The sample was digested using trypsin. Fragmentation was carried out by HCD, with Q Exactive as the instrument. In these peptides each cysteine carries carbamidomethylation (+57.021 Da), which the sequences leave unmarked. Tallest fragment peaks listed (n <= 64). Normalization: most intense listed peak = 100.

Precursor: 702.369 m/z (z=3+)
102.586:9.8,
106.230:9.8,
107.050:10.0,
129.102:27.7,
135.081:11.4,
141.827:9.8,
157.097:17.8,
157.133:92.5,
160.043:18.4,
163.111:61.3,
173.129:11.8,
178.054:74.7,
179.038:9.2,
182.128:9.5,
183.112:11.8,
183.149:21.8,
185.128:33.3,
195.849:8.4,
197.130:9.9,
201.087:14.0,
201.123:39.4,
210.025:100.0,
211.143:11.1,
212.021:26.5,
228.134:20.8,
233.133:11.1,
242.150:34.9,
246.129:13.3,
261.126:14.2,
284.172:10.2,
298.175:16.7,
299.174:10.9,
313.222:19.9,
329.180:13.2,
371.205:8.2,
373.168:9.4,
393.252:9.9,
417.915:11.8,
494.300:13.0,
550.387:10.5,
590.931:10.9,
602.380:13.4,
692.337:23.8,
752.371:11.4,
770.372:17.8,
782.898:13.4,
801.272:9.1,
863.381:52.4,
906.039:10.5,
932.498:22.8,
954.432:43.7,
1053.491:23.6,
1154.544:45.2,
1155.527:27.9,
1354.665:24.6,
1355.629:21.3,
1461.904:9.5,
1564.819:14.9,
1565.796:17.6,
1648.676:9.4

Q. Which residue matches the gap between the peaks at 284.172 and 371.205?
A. Taking the difference yields 87.033, in agreement with serine (S), residue mass 87.032.

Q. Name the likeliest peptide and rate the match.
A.
  AIGVAEPLSITVFDYGTSHK [almost certain]

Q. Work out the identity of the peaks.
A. y1-H2O = 129.102; a2 = 157.133; b2 = 185.128; internal GVA = 228.134; b3 = 242.150; y2 = 284.172; internal PLS = 298.175; y3 = 371.205; y6 = 692.337; y14++ = 782.898; y8 = 954.432; y10 = 1154.544; y12 = 1354.665

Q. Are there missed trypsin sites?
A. Count: 0.

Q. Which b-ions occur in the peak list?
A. b2 and b3.

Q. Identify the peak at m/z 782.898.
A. The peak at m/z 782.898 is y14++: the last 14 residues (PLSITVFDYGTSHK), charge 2+.

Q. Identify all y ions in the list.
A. y2, y3, y6, y8, y10, y12 and y14.